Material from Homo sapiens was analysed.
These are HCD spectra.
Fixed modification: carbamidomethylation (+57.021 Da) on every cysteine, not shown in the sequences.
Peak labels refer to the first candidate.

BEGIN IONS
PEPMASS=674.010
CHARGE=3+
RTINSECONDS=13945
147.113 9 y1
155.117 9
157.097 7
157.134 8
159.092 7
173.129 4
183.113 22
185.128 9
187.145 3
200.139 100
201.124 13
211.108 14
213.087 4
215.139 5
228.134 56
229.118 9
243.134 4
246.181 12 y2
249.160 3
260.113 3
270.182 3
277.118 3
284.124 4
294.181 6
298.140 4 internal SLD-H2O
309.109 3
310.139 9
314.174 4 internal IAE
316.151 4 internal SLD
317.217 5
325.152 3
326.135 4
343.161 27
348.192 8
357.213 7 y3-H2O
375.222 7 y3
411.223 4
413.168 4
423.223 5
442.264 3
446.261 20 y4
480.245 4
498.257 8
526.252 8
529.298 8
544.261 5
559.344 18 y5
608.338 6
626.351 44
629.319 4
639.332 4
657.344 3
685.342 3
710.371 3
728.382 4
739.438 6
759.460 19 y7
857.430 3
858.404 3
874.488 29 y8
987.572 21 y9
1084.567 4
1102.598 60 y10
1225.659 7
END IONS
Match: SMDNNRSLDLDSIIAEVK (99%)
Mods: none | Molecular formula: C83H142N24O32S | Share of listed intensity explained: 30% | Protein: Keratin, type II cytoskeletal 1 (KRT1, P04264) | Residues: 338-355 | Species: Homo sapiens | Observed mass: 2019.008 Da | Stretches of unproven order: S1-L8, S12-I13